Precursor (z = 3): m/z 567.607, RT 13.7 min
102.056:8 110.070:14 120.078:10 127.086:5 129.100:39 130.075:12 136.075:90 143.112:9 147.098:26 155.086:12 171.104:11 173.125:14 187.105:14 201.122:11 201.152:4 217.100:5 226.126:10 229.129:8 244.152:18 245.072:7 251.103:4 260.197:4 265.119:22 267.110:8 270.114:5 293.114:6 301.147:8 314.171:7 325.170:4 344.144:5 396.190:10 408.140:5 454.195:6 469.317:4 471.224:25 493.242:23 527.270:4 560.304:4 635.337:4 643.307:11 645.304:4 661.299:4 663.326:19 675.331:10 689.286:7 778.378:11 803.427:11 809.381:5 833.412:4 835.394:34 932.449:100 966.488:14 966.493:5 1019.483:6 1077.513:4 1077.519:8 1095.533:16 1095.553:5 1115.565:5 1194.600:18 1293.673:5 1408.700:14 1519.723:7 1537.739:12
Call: YEDVVEYKDDNAIK
Probability: 99%
Runners-up: none
Monoisotopic mass: 1699.7941 Da
Intensity explained: 32%
Bond coverage: 10 of 13
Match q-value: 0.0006
Labelled peaks:
102.056 8 imm(E)
110.070 14 ?
120.078 10 ?
127.086 5 ?
129.100 39 ?
130.075 12 ?
136.075 90 imm(Y)
143.112 9 ?
147.098 26 ?
155.086 12 ?
171.104 11 ?
173.125 14 ?
187.105 14 ?
201.122 11 ?
201.152 4 ?
217.100 5 ?
226.126 10 ?
229.129 8 ?
244.152 18 ?
245.072 7 ?
251.103 4 ?
260.197 4 y2
265.119 22 a2
267.110 8 ?
270.114 5 ?
293.114 6 b2
301.147 8 ?
314.171 7 DVV internal
325.170 4 ?
344.144 5 EDV internal
396.190 10 ?
408.140 5 b3
454.195 6 ?
469.317 4 ?
471.224 25 ?
493.242 23 ?
527.270 4 ?
560.304 4 y5
635.337 4 ?
643.307 11 ?
645.304 4 ?
661.299 4 ?
663.326 19 ?
675.331 10 y6
689.286 7 ?
778.378 11 ?
803.427 11 y7
809.381 5 ?
833.412 4 ?
835.394 34 ?
932.449 100 ?
966.488 14 y8
966.493 5 ?
1019.483 6 ?
1077.513 4 ?
1077.519 8 y9-H2O
1095.533 16 y9
1095.553 5 ?
1115.565 5 ?
1194.600 18 y10
1293.673 5 y11
1408.700 14 y12
1519.723 7 y13-H2O
1537.739 12 y13

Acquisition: The proteins had been digested by trypsin.